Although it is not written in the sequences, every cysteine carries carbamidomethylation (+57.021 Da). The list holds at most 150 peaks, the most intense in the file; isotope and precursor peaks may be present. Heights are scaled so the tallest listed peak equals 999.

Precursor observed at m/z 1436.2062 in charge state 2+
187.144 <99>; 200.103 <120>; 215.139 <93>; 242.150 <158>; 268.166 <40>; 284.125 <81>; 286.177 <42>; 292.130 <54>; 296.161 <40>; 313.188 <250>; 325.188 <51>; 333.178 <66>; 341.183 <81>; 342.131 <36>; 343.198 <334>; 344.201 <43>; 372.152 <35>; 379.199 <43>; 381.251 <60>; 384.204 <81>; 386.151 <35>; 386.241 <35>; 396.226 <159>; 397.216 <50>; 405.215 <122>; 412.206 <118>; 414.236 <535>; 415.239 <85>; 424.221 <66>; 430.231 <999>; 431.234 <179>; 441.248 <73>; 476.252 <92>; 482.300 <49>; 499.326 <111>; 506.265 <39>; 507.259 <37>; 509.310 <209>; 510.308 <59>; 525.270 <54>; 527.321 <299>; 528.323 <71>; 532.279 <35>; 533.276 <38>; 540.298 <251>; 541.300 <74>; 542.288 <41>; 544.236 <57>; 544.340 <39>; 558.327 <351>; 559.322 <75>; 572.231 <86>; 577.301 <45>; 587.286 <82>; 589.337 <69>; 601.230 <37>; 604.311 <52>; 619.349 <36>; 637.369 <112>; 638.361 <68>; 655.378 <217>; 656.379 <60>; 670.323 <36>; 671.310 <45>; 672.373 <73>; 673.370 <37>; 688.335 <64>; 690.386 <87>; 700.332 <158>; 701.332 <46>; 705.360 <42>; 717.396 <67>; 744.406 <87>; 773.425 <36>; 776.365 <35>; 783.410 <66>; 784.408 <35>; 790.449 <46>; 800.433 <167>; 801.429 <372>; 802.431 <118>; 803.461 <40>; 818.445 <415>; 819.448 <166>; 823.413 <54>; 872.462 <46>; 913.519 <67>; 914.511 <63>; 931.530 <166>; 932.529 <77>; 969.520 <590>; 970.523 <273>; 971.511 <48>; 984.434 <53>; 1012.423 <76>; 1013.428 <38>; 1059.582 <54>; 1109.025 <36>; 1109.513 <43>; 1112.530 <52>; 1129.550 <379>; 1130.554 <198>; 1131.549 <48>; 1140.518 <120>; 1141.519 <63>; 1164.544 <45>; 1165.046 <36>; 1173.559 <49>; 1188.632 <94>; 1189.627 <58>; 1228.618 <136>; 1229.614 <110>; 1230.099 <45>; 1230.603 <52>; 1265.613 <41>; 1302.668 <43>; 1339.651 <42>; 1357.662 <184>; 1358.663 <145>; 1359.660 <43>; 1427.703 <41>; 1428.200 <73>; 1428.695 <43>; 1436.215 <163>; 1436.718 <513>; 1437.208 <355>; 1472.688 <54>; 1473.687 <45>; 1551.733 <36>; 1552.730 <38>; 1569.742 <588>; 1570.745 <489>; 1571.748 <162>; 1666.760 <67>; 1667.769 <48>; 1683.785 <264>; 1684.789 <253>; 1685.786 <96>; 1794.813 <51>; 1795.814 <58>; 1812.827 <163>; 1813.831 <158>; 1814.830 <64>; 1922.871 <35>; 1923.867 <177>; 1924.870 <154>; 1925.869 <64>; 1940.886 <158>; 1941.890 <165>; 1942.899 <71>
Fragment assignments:
333.18,y3 +GEK
430.23,y4 +P
558.33,y5 +K
744.41,y6 +W
801.43,y7 +G
872.46,y8 +A
969.52,y9 +P
1129.55,y10 +C
1228.62,y11 +V
1357.66,y12 +E
1472.69,y13 +D
1569.74,y14 +P
1683.79,y15 +N
1812.83,y16 +E
1940.89,y17 +Q
1109.03,y19++ +YI
215.14,b2 +TL
343.20,b3 +Q
414.24,b4 +A
527.32,b5 +L
655.38,b6 +Q
818.45,b7 +Y
931.53,b8 +I
1059.58,b9 +Q
1188.63,b10 +E
1302.67,b11 +N
783.41,y7-H2O
1112.53,y10-NH3
1339.65,y12-H2O
670.32,y12-H2O++
1551.73,y14-H2O
776.37,y14-H2O++
1666.76,y15-NH3
1794.81,y16-H2O
1922.87,y17-H2O
1923.87,y17-NH3
1164.54,y20-NH3++
325.19,b3-H2O
396.23,b4-H2O
509.31,b5-H2O
637.37,b6-H2O
800.43,b7-H2O
913.52,b8-H2O
187.14,a2
386.24,a4
499.33,a5
790.45,a7
1427.70,precursor-NH3++
1436.22,precursor++
200.10,QA internal
242.15,LQ internal
284.13,PGE internal
292.13,QY internal
313.19,LQA internal
342.13,PDE internal
372.15,QEN internal
386.15,CPAG internal
405.22,LQY internal
441.25,QALQ internal
476.25,ALQY internal
533.28,QYIQ internal
540.30,PAGWK internal
601.23,PDEVC internal
344.20,b3 iso1
415.24,b4 iso1
431.23,y4 iso1
528.32,b5 iso1
541.30,PAGWK internal iso1
656.38,b6 iso1
784.41,y7-H2O iso1
802.43,y7 iso1
819.45,b7 iso1
932.53,b8 iso1
970.52,y9 iso1
1130.55,y10 iso1
1131.55,y10 iso2
1165.05,y20-NH3++ iso1
1189.63,b10 iso1
1229.61,y11 iso1
1358.66,y12 iso1
1359.66,y12 iso2
1428.20,precursor-NH3++ iso1
1428.70,precursor-NH3++ iso2
1436.72,precursor++ iso1
1437.21,precursor++ iso2
1473.69,y13 iso1
1552.73,y14-H2O iso1
1570.75,y14 iso1
1571.75,y14 iso2
1667.77,y15-NH3 iso1
1684.79,y15 iso1
1685.79,y15 iso2
1795.81,y16-H2O iso1
1813.83,y16 iso1
1814.83,y16 iso2
1924.87,y17-NH3 iso1
1925.87,y17-NH3 iso2
1941.89,y17 iso1
1942.90,y17 iso2
Proposed peptide: TLQALQYIQENPDEVCPAGWKPGEK
Certainty: 99%
Mods: only the fixed ones | Calculated mass: 2870.3909 Da | Share of listed intensity explained: 83% | Protein match: 2-Cys peroxiredoxin BAS1, chloroplastic (BAS1, Q96291) | Protein's organism: Arabidopsis thaliana

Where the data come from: The biological material was derived from Arabidopsis thaliana. Label-free proteomics of Arabidopsis seedlings overexpressing AtYchF1 or AtRPS7 in their respective knockdown mutant backgrounds. Lines expressing interaction-deficient mutant forms are included to assess the functional significance of the YchF1–RPS7 interaction, with Columbia wild type as a control. Sample details: material: whole seedlings; time: 11 days old. enzyme=trypsin. These are HCD spectra acquired on Orbitrap Fusion Lumos.